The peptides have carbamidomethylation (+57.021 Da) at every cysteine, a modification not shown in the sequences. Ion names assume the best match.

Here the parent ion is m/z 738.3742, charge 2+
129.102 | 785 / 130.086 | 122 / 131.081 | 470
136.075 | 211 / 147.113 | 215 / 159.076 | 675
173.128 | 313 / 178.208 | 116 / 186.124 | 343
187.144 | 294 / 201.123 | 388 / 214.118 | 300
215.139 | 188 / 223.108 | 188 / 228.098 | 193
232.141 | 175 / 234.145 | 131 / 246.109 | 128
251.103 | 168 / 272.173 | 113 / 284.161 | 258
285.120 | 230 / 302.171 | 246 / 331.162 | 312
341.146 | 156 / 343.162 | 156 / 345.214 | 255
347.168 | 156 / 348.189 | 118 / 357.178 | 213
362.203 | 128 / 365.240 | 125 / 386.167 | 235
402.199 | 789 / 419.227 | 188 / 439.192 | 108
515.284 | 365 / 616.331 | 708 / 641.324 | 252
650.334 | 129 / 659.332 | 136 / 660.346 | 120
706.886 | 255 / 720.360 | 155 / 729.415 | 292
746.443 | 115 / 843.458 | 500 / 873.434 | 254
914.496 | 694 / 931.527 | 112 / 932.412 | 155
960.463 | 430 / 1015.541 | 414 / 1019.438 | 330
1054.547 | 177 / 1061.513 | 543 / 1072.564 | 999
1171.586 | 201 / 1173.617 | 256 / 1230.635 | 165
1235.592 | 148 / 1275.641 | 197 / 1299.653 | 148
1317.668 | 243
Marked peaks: no ion series assigned
Best hit: no reliable match
Measured neutral mass: 1474.734 Da

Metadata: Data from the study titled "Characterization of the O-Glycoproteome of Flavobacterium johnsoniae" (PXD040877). The material is from Flavobacterium johnsoniae UW101. Experimental condition: strain: UW101; extract: SDS-PAGE gel bands, trypsin digest. The digestion used trypsin. The measurements were made on Orbitrap Fusion Lumos.